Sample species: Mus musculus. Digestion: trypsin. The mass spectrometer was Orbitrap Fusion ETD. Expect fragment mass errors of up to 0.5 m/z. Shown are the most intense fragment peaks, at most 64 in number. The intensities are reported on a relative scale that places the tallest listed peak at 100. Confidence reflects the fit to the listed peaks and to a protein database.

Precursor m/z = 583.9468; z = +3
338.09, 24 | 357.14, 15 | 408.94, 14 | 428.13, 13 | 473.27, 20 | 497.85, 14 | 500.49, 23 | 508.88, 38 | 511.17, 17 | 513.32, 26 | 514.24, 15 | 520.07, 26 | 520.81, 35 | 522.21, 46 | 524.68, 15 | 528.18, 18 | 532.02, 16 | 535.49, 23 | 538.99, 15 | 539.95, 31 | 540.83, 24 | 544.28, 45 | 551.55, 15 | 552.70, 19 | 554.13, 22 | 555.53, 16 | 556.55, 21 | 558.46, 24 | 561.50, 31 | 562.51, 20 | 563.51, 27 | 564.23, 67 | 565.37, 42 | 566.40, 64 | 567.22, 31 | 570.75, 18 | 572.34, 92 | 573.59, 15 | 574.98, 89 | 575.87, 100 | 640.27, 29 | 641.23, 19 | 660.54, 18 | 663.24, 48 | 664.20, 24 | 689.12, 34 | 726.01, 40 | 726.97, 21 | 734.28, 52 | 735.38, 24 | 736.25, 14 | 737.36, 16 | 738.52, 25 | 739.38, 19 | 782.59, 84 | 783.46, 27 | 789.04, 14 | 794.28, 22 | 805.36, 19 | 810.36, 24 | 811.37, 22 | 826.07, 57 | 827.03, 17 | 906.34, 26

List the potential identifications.
VSLC[Carbamidomethyl]NNKEAAVC[Carbamidomethyl]QEK (99%)

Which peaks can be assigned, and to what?
564.23 → y4
663.24 → y5
734.28 → y6
805.36 → y7
532.02 → y9 2+
726.01 → y12 2+
782.59 → y13 2+
522.21 → y13 3+
826.07 → y14 2+
408.94 → b7 2+
473.27 → b8 2+
508.88 → b9 2+
544.28 → b10 2+
664.20 → y5 isotope
735.38 → y6 isotope

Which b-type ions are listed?
b7, b8, b9 and b10.

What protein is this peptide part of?
Cation-independent mannose-6-phosphate receptor (Igf2r, Q07113), residues 366 to 380.

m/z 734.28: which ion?
At m/z 734.28 the ion is y6, which denotes the last 6 residues (AVCQEK), charge 1+.